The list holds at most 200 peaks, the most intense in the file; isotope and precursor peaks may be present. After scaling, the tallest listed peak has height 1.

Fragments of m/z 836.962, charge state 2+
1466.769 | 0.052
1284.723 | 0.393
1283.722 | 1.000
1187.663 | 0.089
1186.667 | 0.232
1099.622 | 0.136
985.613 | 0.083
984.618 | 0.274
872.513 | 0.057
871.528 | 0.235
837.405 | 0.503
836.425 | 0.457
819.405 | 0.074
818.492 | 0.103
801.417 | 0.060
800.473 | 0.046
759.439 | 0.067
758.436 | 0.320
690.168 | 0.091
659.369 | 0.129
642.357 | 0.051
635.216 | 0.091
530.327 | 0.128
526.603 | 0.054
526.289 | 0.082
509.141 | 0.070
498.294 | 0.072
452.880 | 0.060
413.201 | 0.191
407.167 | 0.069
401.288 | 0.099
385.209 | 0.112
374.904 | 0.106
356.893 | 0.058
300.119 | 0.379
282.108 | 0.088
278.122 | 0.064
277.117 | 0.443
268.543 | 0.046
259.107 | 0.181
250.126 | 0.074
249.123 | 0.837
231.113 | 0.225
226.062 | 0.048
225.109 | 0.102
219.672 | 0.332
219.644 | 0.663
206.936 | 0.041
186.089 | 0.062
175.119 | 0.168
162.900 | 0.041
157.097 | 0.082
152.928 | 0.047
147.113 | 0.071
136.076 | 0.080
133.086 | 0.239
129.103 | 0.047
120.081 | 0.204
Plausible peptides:
1. EFIPSDLLVEEILR, probability 99%
PTMs: none | Monoisotopic mass: 1671.9083 Da | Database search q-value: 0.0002 | Residues whose order the peaks leave open: E1-F2
Peak assignments:
* 120.081 = F immonium
* 175.119 = y(1)
* 249.123 = a(2)
* 250.126 = a(2) isotope
* 259.107 = b(2)-H2O
* 277.117 = b(2)
* 278.122 = b(2) isotope
* 282.108 = int(PSD-H2O)
* 300.119 = int(PSD)
* 401.288 = y(3)
* 413.201 = int(IPSD)
* 526.289 = int(PSDLL)
* 530.327 = y(4)
* 642.357 = y(11)++
* 659.369 = y(5)
* 758.436 = y(6)
* 759.439 = y(6) isotope
* 871.528 = y(7)
* 984.618 = y(8)
* 985.613 = y(8) isotope
* 1099.622 = y(9)
* 1186.667 = y(10)
* 1187.663 = y(10) isotope
* 1283.722 = y(11)
* 1284.723 = y(11) isotope

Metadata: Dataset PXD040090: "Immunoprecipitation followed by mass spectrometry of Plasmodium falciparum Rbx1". The sample was prepared from Plasmodium falciparum 3D7. The sample: genotype: episomal PfRbx1-myc expression; treatment: Myc-Trap immunoprecipitation; extract: anti-Myc immunoprecipitate eluate. Cleaved with trypsin. Instrument: Q Exactive HF, HCD.